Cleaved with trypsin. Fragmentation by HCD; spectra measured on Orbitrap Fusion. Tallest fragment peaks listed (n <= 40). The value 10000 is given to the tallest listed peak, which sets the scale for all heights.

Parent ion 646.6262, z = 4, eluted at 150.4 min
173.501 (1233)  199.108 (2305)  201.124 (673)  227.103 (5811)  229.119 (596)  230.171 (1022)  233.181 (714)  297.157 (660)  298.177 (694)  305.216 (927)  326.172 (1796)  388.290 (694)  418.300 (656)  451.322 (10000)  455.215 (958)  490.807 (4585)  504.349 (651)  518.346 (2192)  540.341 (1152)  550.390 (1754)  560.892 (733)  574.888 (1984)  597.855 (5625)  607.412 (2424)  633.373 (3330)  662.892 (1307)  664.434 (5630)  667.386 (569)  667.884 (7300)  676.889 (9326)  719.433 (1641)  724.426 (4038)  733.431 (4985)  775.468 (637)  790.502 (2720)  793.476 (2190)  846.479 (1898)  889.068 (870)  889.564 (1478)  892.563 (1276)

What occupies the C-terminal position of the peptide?
Residue: lysine (K).

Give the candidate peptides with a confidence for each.
[TMTpro]-GK[TMTpro]ADVDASLPEVEGGVK[TMTpro]
Confidence: very high, 99%

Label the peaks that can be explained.
y1 451.322 | y2 550.390 | y3 607.412 | y4 664.434 | y5 793.476 | b4^2 490.807 | b5^2 540.341 | b6^2 597.855 | b7^2 633.373 | b8^2 676.889 | b9^2 733.431 | b11^2 846.479 | y5-H2O 775.468 | b8-H2O^2 667.884 | b9-H2O^2 724.426 | internal PE-CO 199.108 | internal SL 201.124 | internal PE 227.103 | internal EV 229.119 | internal SLP 298.177 | internal PEV 326.172 | internal PEVE 455.215 | internal K[TMTpro]A 504.349 | intact tag 305.216

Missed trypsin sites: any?
1 in total, after K2.